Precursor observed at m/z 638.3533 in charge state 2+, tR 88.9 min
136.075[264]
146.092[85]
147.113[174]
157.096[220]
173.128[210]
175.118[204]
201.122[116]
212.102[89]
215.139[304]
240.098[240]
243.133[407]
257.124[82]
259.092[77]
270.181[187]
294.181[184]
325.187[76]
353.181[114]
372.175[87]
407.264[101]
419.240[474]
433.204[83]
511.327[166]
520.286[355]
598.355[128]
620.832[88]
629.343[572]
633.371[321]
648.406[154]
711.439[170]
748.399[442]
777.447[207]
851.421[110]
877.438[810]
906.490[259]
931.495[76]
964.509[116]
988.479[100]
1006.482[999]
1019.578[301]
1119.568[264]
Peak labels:
- 147.113: y1
- 294.181: y2
- 407.264: y3
- 648.406: y5
- 777.447: y6
- 906.490: y7
- 1019.578: y8
- 257.124: b2
- 240.098: b2-NH3
- 353.181: b3-NH3
- 851.421: b7-H2O
- 964.509: b8-H2O
- 629.343: parent-H2O++
- 372.175: int. LEE
Interpretation: QQLEELQLFK (prob. 90%)
PTMs: none
Monoisotopic mass: 1274.6871 Da
Explained intensity: 29%
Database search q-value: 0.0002
Observed mass: 1274.692 Da
Stretches of unproven order: L6-Q7

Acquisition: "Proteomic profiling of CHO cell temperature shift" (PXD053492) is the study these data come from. The sample was prepared from Cricetulus griseus. Cleavage enzyme: trypsin. The mass spectrometer used was Orbitrap Eclipse, with HCD as the fragmentation method.